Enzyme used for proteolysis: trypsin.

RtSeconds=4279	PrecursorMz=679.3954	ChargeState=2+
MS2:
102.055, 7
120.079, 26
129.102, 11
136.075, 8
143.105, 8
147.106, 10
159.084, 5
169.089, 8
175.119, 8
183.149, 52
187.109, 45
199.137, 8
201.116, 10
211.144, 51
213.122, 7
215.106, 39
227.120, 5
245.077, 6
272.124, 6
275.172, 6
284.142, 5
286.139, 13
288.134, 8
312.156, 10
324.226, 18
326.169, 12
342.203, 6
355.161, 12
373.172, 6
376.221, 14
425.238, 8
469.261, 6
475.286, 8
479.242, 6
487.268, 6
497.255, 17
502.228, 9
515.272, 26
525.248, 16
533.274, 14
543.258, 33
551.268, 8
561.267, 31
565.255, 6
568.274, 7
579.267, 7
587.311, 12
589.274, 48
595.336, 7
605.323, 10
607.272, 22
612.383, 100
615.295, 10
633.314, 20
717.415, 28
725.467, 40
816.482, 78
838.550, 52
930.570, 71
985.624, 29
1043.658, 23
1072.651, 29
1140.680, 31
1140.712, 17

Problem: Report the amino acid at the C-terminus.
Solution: It is arginine (R).

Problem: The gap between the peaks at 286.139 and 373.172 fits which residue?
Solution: The spacing comes out at 87.033. That corresponds to serine (S), residue mass 87.032.

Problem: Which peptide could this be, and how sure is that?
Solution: DVASFLIPQVIR (0.99)

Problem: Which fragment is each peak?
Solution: 120.079 imm F, 175.119 y1, 187.109 a2, 286.139 b3, 324.226 internal-LIP, 355.161 b4-H2O, 373.172 b4, 502.228 b5-H2O, 612.383 y5, 725.467 y6, 838.550 y7, 985.624 y8, 1072.651 y9

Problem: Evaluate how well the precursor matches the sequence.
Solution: A theoretical m/z of 679.3955 puts the error at -0.2 ppm.

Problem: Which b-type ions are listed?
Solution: b3 and b4.

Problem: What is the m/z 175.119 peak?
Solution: At m/z 175.119: y1, corresponding to the last residue (R), charge 1+.